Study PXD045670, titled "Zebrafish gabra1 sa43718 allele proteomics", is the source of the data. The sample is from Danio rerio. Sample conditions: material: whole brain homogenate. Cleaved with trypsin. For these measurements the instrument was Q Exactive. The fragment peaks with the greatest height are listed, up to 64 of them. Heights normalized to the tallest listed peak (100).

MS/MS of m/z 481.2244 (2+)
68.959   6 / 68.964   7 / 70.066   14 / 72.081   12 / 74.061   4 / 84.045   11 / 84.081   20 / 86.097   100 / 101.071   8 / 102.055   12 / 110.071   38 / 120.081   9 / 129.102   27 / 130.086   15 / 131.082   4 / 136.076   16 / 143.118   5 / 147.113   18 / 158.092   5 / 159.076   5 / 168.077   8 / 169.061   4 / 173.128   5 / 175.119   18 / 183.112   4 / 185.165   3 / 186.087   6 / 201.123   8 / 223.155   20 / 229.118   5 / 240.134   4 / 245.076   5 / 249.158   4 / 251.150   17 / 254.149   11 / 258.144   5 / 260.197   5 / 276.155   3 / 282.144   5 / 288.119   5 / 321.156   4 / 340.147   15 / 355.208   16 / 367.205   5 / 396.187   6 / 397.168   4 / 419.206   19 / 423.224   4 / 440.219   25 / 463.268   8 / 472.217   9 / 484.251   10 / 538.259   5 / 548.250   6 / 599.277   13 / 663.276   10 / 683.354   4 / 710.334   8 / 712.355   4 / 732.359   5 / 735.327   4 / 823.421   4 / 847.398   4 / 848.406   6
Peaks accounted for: 86.097 -> L/I immonium; 419.206 -> y3; 175.119 -> y1; 355.208 -> y3-CH4SO; 70.066 -> P immonium; 599.277 -> y5-CH4SO; 102.055 -> E immonium; 84.045 -> E-H2O immonium; 663.276 -> y5; 484.251 -> y4-CH4SO; 472.217 -> precursor-H2O(2+); 168.077 -> b2-H2O; 101.071 -> a1; 548.250 -> y4; 186.087 -> b2; 396.187 -> b4-H2O; 282.144 -> b3-NH3; 158.092 -> a2; 397.168 -> b4-NH3; 169.061 -> b2-NH3
Sequences that fit:
#1 QGIDEPM[Oxidation]R (99%)
Elemental formula: C38H64N12O15S; Error: +0.8 ppm; Share of listed intensity explained: 42%; Cleavages seen: 5 of 7; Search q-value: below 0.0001; From protein: TAR DNA-binding protein 43 isoform X1 (tardbpb, A0AC58JQD8); Observed mass: 960.434 Da